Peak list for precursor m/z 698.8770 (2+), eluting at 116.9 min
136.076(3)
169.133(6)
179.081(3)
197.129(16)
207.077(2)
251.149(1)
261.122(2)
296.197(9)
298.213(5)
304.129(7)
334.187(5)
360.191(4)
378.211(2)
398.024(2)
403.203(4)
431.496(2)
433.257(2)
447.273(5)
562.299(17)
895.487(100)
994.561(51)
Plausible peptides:
  [Carbamyl]-YPVVPVHLDTTI (40%)
  other (60%)
Observed mass: 1395.739 Da
Annotation:
136.076(3) [immonium Y]
169.133(6) [internal PV-CO]
179.081(3) [a1]
197.129(16) [internal PV]
207.077(2) [b1]
251.149(1) [internal HL]
261.122(2) [unassigned]
296.197(9) [internal PVV]
298.213(5) [unassigned]
304.129(7) [b2]
334.187(5) [internal PVH]
360.191(4) [unassigned]
378.211(2) [unassigned]
398.024(2) [unassigned]
403.203(4) [b3]
431.496(2) [unassigned]
433.257(2) [internal VPVH]
447.273(5) [internal PVHL]
562.299(17) [y5]
895.487(100) [y8]
994.561(51) [y9]

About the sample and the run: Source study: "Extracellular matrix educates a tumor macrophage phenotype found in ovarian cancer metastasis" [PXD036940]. The sample under study is from Homo sapiens. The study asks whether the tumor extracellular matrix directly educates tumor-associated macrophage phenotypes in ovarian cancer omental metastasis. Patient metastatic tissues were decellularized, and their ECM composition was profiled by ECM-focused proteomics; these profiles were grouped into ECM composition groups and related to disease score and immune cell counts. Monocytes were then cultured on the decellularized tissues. Recorded for this sample: clinical group: ovarian cancer metastasis; extract: ECM enrichment, urea solubilization, trypsin digest. The peptides come from proteins digested with trypsin. The spectra were recorded on Q Exactive.